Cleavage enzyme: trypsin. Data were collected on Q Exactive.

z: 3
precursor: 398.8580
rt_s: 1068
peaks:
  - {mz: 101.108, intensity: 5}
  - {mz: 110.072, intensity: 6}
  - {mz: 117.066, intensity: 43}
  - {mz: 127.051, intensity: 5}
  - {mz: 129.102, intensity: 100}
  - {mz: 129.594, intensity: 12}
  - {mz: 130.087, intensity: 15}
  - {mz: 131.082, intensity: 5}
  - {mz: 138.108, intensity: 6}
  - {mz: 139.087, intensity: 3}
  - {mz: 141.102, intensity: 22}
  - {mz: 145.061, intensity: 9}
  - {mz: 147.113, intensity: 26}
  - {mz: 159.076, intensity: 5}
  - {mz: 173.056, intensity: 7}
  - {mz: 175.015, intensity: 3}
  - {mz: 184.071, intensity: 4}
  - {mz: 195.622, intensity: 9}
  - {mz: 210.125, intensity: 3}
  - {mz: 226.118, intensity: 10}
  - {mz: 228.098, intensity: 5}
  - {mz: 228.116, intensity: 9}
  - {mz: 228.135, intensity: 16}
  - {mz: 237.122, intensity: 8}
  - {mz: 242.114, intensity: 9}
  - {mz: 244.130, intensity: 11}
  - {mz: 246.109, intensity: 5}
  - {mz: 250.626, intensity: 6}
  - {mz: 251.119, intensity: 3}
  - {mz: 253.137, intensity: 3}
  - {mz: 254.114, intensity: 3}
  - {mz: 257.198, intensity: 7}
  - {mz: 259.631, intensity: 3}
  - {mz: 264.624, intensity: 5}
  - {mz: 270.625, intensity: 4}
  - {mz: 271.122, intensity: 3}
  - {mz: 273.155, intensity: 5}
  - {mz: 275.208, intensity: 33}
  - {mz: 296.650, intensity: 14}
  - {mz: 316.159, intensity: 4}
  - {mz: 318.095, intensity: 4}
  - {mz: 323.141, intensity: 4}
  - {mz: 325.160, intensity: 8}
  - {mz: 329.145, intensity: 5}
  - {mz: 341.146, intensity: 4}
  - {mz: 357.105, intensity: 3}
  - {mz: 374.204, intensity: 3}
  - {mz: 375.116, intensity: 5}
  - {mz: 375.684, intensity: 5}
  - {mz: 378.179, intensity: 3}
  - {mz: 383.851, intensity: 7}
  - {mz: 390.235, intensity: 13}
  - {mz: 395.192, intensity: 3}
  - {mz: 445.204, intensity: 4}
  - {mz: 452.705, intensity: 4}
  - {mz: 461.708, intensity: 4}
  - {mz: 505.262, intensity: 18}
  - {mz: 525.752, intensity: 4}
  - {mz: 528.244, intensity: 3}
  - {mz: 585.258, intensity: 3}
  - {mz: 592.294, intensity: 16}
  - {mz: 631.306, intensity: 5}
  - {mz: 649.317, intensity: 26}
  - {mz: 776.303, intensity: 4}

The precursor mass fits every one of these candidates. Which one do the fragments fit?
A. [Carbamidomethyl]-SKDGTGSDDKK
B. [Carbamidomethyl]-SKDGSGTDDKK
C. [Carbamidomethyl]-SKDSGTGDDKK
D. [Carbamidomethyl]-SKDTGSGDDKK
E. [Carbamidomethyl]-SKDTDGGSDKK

A

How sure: 0.85
Ions assigned:
101.108 imm. K
117.066 a1
129.102 y1-H2O
129.594 y2-NH3++
130.087 y1-NH3
131.082 internal GT-CO
138.108 y2++
145.061 b1
147.113 y1
159.076 internal GT
173.056 internal DG
195.622 y3++
228.098 internal TGS-H2O
244.130 y4-H2O++
246.109 internal TGS
253.137 y4++
257.198 y2-H2O
264.624 b5-H2O++
273.155 b2
275.208 y2
296.650 y5++
316.159 y6-H2O++
318.095 internal SDD
325.160 y6++
375.116 internal GSDD
375.684 y7++
390.235 y3
395.192 y8-H2O++
445.204 b4
452.705 y9-H2O++
461.708 y9++
505.262 y4
525.752 y10++
528.244 b5-H2O
585.258 b6-H2O
592.294 y5
631.306 y6-H2O
649.317 y6